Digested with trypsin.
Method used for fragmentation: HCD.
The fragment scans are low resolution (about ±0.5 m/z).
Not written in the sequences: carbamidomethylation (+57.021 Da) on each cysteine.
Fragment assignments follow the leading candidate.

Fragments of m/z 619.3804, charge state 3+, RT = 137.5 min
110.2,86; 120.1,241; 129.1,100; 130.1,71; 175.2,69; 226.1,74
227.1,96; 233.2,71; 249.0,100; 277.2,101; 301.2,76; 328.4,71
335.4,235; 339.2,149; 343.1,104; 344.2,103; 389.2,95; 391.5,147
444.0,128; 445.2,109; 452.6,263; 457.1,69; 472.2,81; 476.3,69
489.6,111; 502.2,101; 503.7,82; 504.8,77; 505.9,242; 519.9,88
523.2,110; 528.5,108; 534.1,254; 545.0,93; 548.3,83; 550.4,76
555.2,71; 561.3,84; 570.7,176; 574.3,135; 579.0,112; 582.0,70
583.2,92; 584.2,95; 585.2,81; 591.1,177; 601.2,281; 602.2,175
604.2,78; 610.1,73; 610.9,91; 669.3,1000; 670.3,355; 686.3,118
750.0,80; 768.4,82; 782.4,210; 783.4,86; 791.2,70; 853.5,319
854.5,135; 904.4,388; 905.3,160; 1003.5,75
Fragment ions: 669.3 -> y6 | 782.4 -> y7 +L | 853.5 -> y8 +A | 343.1 -> b3 +TKI | 686.3 -> b6 +TEL | 904.4 -> b8 +FA | 452.6 -> b8 2+ | 1003.5 -> b9 +V | 502.2 -> b9 2+ | 670.3 -> y6 13C | 783.4 -> y7 13C | 854.5 -> y8 13C | 905.3 -> b8 13C
ID: TKITELFAVALPQLLAK (prob. 0.90)
PTMs: none; Calculated monoisotopic mass: 1855.1183 Da; Precursor mass error: +0.6 ppm; Matched intensity: 37%; Bond coverage: 6 of 16; Observed mass: 1855.119 Da; Order not shown by the fragments: T1-I3, T4-L6, F7-A8, P12-K17